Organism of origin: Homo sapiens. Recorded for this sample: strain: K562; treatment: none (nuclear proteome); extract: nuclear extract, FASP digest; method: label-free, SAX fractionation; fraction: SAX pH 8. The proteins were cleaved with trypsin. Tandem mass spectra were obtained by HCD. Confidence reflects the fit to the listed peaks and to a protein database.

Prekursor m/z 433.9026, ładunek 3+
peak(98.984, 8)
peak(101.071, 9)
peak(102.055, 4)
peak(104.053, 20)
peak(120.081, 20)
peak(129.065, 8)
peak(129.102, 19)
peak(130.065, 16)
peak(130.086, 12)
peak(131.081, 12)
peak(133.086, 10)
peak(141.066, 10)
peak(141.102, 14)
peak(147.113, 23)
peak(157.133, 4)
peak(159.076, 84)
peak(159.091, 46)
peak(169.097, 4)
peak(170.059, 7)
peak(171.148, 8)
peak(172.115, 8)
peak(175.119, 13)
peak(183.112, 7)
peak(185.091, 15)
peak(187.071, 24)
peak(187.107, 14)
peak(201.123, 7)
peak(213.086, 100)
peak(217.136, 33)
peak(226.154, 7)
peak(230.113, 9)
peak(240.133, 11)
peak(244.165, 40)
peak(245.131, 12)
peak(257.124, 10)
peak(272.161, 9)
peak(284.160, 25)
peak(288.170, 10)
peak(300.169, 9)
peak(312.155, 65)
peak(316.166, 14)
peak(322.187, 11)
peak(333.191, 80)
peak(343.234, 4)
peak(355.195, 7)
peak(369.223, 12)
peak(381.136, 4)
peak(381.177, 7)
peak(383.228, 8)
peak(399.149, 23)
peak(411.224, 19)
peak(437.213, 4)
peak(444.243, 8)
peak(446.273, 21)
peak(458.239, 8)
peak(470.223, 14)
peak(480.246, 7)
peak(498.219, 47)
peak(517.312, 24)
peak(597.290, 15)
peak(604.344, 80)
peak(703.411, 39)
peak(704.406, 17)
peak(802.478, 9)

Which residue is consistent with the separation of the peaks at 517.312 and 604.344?
A difference of 87.032 is observed; it matches serine (S), residue mass 87.032.

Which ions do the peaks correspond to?
  147.113 y1 +K
  333.191 y2 +W
  446.273 y3 +I
  517.312 y4 +A
  604.344 y5 +S
  703.411 y6 +V
  802.478 y7 +V
  187.071 b2 +DA
  399.149 b4 +PD
  498.219 b5 +V
  597.290 b6 +V
  129.102 y1-H2O
  130.086 y1-NH3
  316.166 y2-NH3
  381.136 b4-H2O
  159.076 a2
  470.223 a5
  141.102 internal-AP-CO
  169.097 internal-AP
  185.091 internal-PD-CO
  187.107 internal-VS
  213.086 internal-PD
  272.161 internal-SAI
  300.169 internal-IW
  312.155 internal-PDV
  411.224 internal-PDVV
  458.239 internal-SAIW
  159.091 Imm-W

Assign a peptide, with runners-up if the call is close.
DAPDVVVSAIWK (firm)

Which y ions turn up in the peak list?
y1, y2, y3, y4, y5, y6 and y7.

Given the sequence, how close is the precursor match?
Against the calculated m/z of 433.9030, the error is -0.8 ppm.